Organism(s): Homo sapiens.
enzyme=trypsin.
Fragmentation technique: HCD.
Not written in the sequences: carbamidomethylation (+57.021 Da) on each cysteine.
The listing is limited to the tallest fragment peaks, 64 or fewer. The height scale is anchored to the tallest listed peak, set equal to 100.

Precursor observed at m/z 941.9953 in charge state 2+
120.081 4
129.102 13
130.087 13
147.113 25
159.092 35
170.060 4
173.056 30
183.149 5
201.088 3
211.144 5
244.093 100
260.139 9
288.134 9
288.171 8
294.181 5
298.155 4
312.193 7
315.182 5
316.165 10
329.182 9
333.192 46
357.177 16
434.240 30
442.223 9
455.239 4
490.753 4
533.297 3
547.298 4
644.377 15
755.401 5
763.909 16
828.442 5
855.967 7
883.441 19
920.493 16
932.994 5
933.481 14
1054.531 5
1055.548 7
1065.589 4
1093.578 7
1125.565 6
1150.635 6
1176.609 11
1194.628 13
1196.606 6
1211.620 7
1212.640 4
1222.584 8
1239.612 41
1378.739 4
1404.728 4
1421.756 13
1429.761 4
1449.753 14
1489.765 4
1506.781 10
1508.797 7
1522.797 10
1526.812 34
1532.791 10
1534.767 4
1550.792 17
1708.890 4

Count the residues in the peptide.
Residues: 16.

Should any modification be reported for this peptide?
Yes. Present: carbamylation on the N-terminus.

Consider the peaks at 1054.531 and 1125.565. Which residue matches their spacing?
Gap of 71.034 observed, consistent with residue mass 71.037 for alanine (A).

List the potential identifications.
[Carbamyl]-EALPAFRPEANPLTWK - very strong

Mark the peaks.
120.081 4 F immonium
129.102 13 y(1)-H2O+
130.087 13 y(1)-NH3+
147.113 25 y(1)+
159.092 35 W immonium
170.060 4 unknown
173.056 30 b(1)+
183.149 5 internal LP-CO
201.088 3 internal EA
211.144 5 internal LP
244.093 100 b(2)+
260.139 9 internal TW-CO
288.134 9 internal TW
288.171 8 unknown
294.181 5 internal PLT-H2O
298.155 4 unknown
312.193 7 internal PLT
315.182 5 y(2)-H2O+
316.165 10 y(2)-NH3+
329.182 9 a(3)+
333.192 46 y(2)+
357.177 16 b(3)+
434.240 30 y(3)+
442.223 9 unknown
455.239 4 unknown
490.753 4 unknown
533.297 3 unknown
547.298 4 unknown
644.377 15 y(5)+
755.401 5 y(13)-NH3++
763.909 16 y(13)++
828.442 5 b(7)+
855.967 7 y(15)++
883.441 19 unknown
920.493 16 unknown
932.994 5 precursor-H2O++
933.481 14 precursor-NH3++
1054.531 5 b(9)+
1055.548 7 y(9)+
1065.589 4 unknown
1093.578 7 unknown
1125.565 6 b(10)+
1150.635 6 unknown
1176.609 11 unknown
1194.628 13 y(10)-NH3+
1196.606 6 unknown
1211.620 7 a(11)+
1212.640 4 unknown
1222.584 8 b(11)-NH3+
1239.612 41 b(11)+
1378.739 4 unknown
1404.728 4 unknown
1421.756 13 a(13)+
1429.761 4 y(12)+
1449.753 14 b(13)+
1489.765 4 unknown
1506.781 10 unknown
1508.797 7 y(13)-H2O+
1522.797 10 a(14)+
1526.812 34 y(13)+
1532.791 10 b(14)-H2O+
1534.767 4 unknown
1550.792 17 b(14)+
1708.890 4 unknown

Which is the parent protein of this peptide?
Alpha-aminoadipic semialdehyde synthase, mitochondrial (AASS, Q9UDR5), residues 746 to 761.

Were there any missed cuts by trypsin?
No.

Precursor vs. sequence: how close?
Calculation gives m/z 941.9941, hence an error of +1.2 ppm.

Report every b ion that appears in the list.
b1, b2, b3, b7, b9, b10, b11, b13 and b14.